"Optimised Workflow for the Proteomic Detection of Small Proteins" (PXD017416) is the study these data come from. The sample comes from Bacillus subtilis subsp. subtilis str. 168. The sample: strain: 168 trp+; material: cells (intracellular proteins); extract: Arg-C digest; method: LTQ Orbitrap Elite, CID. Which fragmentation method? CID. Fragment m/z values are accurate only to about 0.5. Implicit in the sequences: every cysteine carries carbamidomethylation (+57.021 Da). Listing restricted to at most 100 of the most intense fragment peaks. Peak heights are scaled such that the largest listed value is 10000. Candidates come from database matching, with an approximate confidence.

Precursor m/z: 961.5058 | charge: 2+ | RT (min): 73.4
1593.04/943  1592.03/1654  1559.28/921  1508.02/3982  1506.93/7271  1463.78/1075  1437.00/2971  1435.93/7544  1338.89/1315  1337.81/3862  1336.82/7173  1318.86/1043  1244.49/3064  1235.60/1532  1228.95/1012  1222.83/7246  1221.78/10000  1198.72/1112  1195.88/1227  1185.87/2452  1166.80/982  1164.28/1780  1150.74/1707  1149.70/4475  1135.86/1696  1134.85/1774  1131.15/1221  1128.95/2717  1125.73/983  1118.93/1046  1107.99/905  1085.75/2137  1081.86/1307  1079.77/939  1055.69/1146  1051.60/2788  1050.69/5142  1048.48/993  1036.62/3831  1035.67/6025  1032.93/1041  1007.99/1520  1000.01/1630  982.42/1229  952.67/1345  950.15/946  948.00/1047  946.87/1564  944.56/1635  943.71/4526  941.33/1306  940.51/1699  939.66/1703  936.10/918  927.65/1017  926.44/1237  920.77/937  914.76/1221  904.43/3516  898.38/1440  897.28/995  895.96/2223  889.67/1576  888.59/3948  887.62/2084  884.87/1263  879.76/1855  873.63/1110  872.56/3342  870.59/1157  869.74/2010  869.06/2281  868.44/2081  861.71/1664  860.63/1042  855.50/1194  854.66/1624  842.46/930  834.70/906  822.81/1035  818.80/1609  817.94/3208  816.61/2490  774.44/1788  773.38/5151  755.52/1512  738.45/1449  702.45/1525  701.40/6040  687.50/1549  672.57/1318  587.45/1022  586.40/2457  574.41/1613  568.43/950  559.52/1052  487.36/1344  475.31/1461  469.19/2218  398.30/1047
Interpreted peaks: 559.52 -> y5; 672.57 -> y6 +I; 773.38 -> y7 +T; 888.59 -> y8 +D; 1035.67 -> y9 +F; 1134.85 -> y10 +V; 1221.78 -> y11 +S; 1336.82 -> y12 +D; 1435.93 -> y13 +V; 1506.93 -> y14 +A; 817.94 -> y15^2 +K; 904.43 -> y17^2 +AT; 487.36 -> b5; 586.40 -> b6 +V; 701.40 -> b7 +D; 887.62 -> b9 +SV; 1149.70 -> b11 +FD; 755.52 -> y7-H2O; 398.30 -> b4-H2O; 568.43 -> b6-H2O; 952.67 -> p-H2O^2; 587.45 -> b6 13C; 702.45 -> b7 13C; 774.44 -> y7 13C; 889.67 -> y8 13C; 1036.62 -> y9 13C; 1150.74 -> b11 13C; 1222.83 -> y11 13C; 1337.81 -> y12 13C; 1437.00 -> y13 13C; 1508.02 -> y14 13C
Interpretation: DATKAVDSVFDTILDALK (0.99)
PTMs: none
Molecular formula: C85H140N20O30
Protein: DNA-binding protein HU 1 (hbs, P08821)
Location: 20-37
Order taken from the database: A2-T3, L14-K18